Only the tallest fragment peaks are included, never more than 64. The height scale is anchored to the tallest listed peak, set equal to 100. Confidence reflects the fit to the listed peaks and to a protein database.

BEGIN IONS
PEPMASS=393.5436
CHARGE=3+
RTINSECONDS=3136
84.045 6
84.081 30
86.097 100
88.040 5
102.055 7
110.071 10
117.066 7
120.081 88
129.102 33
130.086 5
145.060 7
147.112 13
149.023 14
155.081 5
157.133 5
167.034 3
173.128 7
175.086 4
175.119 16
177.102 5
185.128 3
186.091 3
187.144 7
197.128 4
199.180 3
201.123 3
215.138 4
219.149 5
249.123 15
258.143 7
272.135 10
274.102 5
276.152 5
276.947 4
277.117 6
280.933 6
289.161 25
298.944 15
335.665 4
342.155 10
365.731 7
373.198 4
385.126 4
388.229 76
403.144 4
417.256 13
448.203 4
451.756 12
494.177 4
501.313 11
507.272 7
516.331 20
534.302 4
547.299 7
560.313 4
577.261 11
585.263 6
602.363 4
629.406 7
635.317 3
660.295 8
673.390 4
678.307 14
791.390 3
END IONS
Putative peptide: KFEGDTLVNR 0.99
Modified residues: none
Molecular formula: C51H83N15O17
Monoisotopic mass: 1177.6091 Da
Mass error: -0.1 ppm
Matched intensity: 61%
Cleavages seen: 5 of 9
Protein match: Green fluorescent protein (GFP, P42212)
Residues: 113-122
Taxon: Aequorea victoria
Precursor neutral mass: 1177.609 Da
Cleavage: one end was not made by the enzyme
Order taken from the database: K1-D5
Fragment annotation:
84.045  E-H2O immonium
84.081  K-NH3 immonium
86.097  L/I immonium
88.040  D immonium
102.055  E immonium
120.081  F immonium
175.119  y1
187.144  int TL-CO
197.128  int TL-H2O
215.138  int TL
249.123  int FE-CO
272.135  y2-NH3
274.102  int GDT
277.117  int FE
289.161  y2
388.229  y3
403.144  int EGDT
501.313  y4
577.261  b5
602.363  y5
660.295  b6-H2O
678.307  b6
791.390  b7

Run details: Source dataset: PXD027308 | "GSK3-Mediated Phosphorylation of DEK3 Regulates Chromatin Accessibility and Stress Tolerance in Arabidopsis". Sample from Arabidopsis thaliana. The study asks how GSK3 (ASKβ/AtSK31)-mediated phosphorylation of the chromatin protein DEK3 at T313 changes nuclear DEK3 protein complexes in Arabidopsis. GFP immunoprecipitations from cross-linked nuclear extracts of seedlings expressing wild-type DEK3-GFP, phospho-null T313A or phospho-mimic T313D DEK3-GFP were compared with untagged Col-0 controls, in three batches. Cleaved with trypsin. The fragmentation method was HCD, and the measurements were made on Q Exactive.